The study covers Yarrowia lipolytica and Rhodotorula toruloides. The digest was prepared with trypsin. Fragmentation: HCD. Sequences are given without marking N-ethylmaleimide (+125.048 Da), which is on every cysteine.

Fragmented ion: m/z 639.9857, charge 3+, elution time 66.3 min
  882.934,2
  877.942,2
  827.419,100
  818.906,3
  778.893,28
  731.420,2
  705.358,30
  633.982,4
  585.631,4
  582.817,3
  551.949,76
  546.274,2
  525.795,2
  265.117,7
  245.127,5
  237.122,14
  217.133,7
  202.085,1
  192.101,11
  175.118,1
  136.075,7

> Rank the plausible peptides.
1. YTPFMNNYRPQLFAR, probability 0.99

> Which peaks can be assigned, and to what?
imm. Y = 136.08; y1 = 175.12; int. PF-CO = 217.13; a2 = 237.12; int. PF = 245.13; b2 = 265.12; y8++ = 525.80; y13+++ = 551.95; y9++ = 582.82; y14+++ = 585.63; precursor-H2O+++ = 633.98; y11++ = 705.36; y6 = 731.42; y12++ = 778.89; y13-NH3++ = 818.91; y13++ = 827.42; y14++ = 877.94